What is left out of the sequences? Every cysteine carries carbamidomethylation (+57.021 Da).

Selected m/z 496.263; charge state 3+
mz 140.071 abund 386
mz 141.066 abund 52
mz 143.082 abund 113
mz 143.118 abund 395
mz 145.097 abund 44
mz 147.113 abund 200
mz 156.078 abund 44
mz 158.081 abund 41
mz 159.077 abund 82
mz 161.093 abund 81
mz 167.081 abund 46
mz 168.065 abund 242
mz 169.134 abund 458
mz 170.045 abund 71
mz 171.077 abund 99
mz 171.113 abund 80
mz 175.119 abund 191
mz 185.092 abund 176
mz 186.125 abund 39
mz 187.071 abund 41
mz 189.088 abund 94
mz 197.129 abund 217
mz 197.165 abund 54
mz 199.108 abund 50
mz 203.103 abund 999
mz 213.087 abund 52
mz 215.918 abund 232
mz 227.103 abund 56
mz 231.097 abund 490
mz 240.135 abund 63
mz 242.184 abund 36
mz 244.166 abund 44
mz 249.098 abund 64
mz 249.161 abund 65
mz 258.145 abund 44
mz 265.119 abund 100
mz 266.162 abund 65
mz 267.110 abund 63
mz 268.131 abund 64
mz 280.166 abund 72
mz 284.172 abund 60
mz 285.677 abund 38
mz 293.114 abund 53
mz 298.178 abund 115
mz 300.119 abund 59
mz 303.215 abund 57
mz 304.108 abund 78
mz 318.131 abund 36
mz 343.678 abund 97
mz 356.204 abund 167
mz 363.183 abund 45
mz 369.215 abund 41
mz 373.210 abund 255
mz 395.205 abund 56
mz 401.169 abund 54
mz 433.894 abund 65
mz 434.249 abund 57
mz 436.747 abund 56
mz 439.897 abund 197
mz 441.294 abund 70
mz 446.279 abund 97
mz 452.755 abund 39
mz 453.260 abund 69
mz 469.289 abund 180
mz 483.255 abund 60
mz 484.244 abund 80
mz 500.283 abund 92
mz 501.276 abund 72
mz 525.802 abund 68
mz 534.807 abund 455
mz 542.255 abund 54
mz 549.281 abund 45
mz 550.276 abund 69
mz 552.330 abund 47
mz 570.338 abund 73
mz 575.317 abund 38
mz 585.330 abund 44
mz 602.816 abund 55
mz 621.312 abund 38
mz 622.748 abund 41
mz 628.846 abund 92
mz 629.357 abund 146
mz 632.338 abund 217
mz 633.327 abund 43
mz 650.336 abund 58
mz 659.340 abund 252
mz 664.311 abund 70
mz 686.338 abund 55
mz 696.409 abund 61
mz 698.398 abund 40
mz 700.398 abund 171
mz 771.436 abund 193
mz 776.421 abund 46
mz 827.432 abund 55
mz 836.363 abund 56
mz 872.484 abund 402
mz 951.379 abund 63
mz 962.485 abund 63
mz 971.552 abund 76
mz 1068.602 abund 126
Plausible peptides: {"TESTPVTAAKQPEK": "99%"}
Explained intensity: 39% | Bonds covered: 10 of 13 | Stretches of unproven order: T1-E2, K10-Q11, P12-E13
Peak assignments: 147.113 -> y(1) | 203.103 -> a(2) | 213.087 -> b(2)-18 | 231.097 -> b(2) | 258.145 -> y(2)-18 | 280.166 -> int TPV-18 | 298.178 -> int TPV | 300.119 -> b(3)-18 | 318.131 -> b(3) | 369.215 -> int PVTA | 373.210 -> y(3) | 401.169 -> b(4)-18 | 436.747 -> y(8)^2 | 483.255 -> y(4)-18 | 484.244 -> y(4)-17 | 525.802 -> y(10)-18^2 | 534.807 -> y(10)^2 | 549.281 -> b(11)-17^2 | 585.330 -> y(11)^2 | 628.846 -> y(12)^2 | 629.357 -> y(5) | 700.398 -> y(6) | 771.436 -> y(7) | 872.484 -> y(8) | 971.552 -> y(9) | 1068.602 -> y(10)

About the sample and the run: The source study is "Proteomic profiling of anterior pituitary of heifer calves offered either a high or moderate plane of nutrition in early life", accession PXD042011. The specimen is from Bos taurus. Proteolysis: trypsin. Acquisition details: instrument Q Exactive HF, fragmentation HCD.